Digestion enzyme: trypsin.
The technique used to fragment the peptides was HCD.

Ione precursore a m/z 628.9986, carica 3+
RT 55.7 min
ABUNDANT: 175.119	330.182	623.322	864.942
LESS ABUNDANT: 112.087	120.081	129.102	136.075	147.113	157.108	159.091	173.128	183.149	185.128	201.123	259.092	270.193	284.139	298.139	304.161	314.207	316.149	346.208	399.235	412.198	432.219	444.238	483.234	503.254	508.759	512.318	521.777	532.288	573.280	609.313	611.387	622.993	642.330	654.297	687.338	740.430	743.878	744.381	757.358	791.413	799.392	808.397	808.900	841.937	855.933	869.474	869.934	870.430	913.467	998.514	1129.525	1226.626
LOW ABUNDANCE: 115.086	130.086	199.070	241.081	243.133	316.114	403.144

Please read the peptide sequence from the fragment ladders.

The precursor at m/z 628.9986 with charge 3+ has a neutral mass of 1883.974 Da.

y ions: C-terminus first, starting mass water plus a proton (19.018):
y1 175.119: +156.101 = R
y2 304.161: +129.042 = E
y3 432.219: +128.058 = Q
y4 503.254: +71.035 = A
MH+ minus the last y ion: 1381.73 = a gap, left open

b-ion ladder, read starting at the N-terminus, from a single proton (1.007):
b2 270.193: +269.186 = tentatively L/I + R, order unknown
b3 399.235: +129.042 = perhaps E
b4 512.318: +113.083 = L/I
b5 611.387: +99.069 = V
b6 740.430: +129.043 = E
b7 869.474: +129.044 = E
b8 998.514: +129.040 = E
b10 1226.626: +228.112 = tentatively D + L/I, or E + V, or M + P, order unknown

Between the cleavages of b 1226.626 and y 503.254, by the precursor mass: 156.11 = R

The steps fix [269.186][129.042]LVEEE[228.112]RAQER, where a mass stands for residues that they leave open. L = Leu or Ile.

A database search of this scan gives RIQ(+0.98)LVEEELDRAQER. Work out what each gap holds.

RI accounts for the 269.186 gap (calc. 269.185).
Q(+0.98) accounts for the 129.042 gap (calc. 129.043).
LD accounts for the 228.112 gap (calc. 228.111).
Total: 1883.970 Da calculated, 1883.974 Da from the precursor.

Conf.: almost certain, 99%
Fragment assignments: imm. R-NH3 at 112.09, y1-H2O at 157.11, y1 at 175.12, int(EE-H2O) at 241.08, int(IQ(+0.98)) at 243.13, int(EE) at 259.09, b2 at 270.19, y2 at 304.16, y5^2 at 330.18, b3 at 399.24, y3 at 432.22, y7^2 at 444.24, y4 at 503.25, y8^2 at 508.76, b4 at 512.32, y9^2 at 573.28, b5 at 611.39, precursor-H2O^3 at 622.99, precursor-NH3^3 at 623.32, y5-NH3 at 642.33, y11^2 at 687.34, b6 at 740.43, y12^2 at 743.88, y12^2+i at 744.38, y6-NH3 at 757.36, b13^2 at 791.41, y13-H2O^2 at 799.39, y13^2 at 808.40, y13^2+i at 808.90, b14^2 at 855.93, y14^2 at 864.94, b7 at 869.47, b8 at 998.51, b10 at 1226.63